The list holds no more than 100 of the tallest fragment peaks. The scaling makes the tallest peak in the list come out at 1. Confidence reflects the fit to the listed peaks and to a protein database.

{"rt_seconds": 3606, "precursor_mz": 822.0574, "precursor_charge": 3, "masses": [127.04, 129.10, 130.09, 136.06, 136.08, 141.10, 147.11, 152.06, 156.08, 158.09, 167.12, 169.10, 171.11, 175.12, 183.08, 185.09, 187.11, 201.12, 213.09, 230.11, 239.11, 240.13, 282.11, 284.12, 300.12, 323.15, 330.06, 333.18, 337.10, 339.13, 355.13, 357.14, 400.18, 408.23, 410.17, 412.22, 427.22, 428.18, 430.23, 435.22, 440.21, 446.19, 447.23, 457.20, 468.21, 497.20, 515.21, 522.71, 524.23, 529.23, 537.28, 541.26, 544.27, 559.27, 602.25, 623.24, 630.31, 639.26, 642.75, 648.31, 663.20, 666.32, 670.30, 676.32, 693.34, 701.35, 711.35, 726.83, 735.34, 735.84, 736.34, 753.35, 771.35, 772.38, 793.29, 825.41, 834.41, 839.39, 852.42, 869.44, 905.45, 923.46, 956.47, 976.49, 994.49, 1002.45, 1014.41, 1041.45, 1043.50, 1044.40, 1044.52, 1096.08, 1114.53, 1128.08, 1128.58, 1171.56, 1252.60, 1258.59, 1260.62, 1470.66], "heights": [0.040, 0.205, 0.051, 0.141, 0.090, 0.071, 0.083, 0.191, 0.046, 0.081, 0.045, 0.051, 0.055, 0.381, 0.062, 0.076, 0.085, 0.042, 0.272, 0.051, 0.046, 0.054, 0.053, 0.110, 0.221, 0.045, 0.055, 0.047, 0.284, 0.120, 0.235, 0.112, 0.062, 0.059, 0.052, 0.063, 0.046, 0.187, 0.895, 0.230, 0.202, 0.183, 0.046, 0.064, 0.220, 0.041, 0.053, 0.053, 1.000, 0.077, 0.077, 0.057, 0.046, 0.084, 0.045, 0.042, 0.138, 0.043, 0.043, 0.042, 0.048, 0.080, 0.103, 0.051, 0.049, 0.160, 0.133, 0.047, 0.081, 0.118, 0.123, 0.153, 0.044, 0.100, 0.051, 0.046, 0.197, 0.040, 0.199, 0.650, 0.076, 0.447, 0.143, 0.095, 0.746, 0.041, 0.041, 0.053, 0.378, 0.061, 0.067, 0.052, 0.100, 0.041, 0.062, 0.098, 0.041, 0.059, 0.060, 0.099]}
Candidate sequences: {"GGAHLTESVAAPDSGASSPAAAEPGEK": "99%"}
Mods: none | Theoretical neutral mass: 2463.1514 Da | Precursor mass error: -0.4 ppm | Bond coverage: 20 of 26 | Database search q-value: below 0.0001 | Protein: Mitogen-activated protein kinase kinase kinase 1 (MAP3K1, Q13233) | Protein positions: 120-146 | Measured neutral mass: 2463.150 Da
What each peak is:
147.11,y1
333.18,y3
430.23,y4
559.27,y5
630.31,y6
701.35,y7
772.38,y8
869.44,y9
435.22,y9++
956.47,y10
1043.50,y11
1114.53,y12
1171.56,y13
1258.59,y14
1470.66,y16
735.84,y16++
771.35,y17++
323.15,b4
537.28,b6
666.32,b7
753.35,b8
852.42,b9
923.46,b10
994.49,b11
129.10,y1-H2O
130.09,y1-NH3
412.22,y4-H2O
541.26,y5-H2O
726.83,y16-H2O++
648.31,b7-H2O
735.34,b8-H2O
834.41,b9-H2O
905.45,b10-H2O
976.49,b11-H2O
158.09,a3
141.10,internal-AP-CO
169.10,internal-AP
171.11,internal-VA
185.09,internal-SP
187.11,internal-SV
213.09,internal-PD
240.13,internal-AAP
282.11,internal-PDS-H2O
284.12,internal-APD
300.12,internal-PDS
357.14,internal-PDSG
428.18,internal-PDSGA
440.21,internal-PAAAE
515.21,internal-PDSGAS
736.34,y16++ iso1

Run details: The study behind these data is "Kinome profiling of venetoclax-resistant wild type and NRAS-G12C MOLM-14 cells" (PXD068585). The sample was taken from Homo sapiens. Sample conditions: strain: MOLM-14; material: cells; genotype: NRAS G12C; extract: multiplexed kinase inhibitor bead enrichment. The protease here was trypsin. MS instrument: Q Exactive HF | fragmentation: HCD.